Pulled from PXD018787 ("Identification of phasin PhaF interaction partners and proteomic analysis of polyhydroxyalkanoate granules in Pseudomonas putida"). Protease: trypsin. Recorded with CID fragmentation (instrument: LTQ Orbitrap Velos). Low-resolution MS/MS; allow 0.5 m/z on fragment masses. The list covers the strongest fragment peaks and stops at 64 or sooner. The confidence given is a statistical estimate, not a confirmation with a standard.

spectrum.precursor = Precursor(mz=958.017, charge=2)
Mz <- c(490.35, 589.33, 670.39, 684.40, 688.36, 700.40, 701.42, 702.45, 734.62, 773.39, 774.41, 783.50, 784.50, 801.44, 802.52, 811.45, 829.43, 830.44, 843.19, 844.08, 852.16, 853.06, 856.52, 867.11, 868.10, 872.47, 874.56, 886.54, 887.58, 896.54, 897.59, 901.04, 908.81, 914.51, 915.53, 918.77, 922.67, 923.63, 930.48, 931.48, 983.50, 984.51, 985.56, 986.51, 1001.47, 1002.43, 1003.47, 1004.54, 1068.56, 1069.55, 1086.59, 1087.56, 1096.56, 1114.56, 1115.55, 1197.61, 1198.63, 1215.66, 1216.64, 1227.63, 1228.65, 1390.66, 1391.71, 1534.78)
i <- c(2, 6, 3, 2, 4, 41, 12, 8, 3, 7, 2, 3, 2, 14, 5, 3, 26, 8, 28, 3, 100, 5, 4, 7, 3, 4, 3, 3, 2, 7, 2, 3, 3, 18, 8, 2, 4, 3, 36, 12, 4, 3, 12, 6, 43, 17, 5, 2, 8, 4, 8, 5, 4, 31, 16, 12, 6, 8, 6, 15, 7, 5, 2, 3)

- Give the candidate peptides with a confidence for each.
  VLPAGSYIIATEPLGEER (90%)

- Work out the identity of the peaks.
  {"490.35": "y4", "670.39": "b7-H2O", "688.36": "b7", "700.40": "y6", "701.42": "y6 iso1", "773.39": "a8", "783.50": "b8-H2O", "801.44": "b8", "802.52": "b8 iso1", "811.45": "y7-H2O", "829.43": "y7", "830.44": "y7 iso1", "843.19": "y16-H2O++", "852.16": "y16++", "886.54": "a9", "896.54": "b9-H2O", "897.59": "b9-H2O iso1", "914.51": "b9", "915.53": "b9 iso1", "930.48": "y8", "931.48": "y8 iso1", "983.50": "y9-H2O", "985.56": "b10", "986.51": "b10 iso1", "1001.47": "y9", "1002.43": "y9 iso1", "1068.56": "b11-H2O", "1069.55": "b11-H2O iso1", "1086.59": "b11", "1087.56": "b11 iso1", "1096.56": "y10-H2O", "1114.56": "y10", "1115.55": "y10 iso1", "1197.61": "b12-H2O", "1198.63": "b12-H2O iso1", "1215.66": "b12", "1216.64": "b12 iso1", "1227.63": "y11", "1228.65": "y11 iso1", "1390.66": "y12", "1391.71": "y12 iso1", "1534.78": "y14"}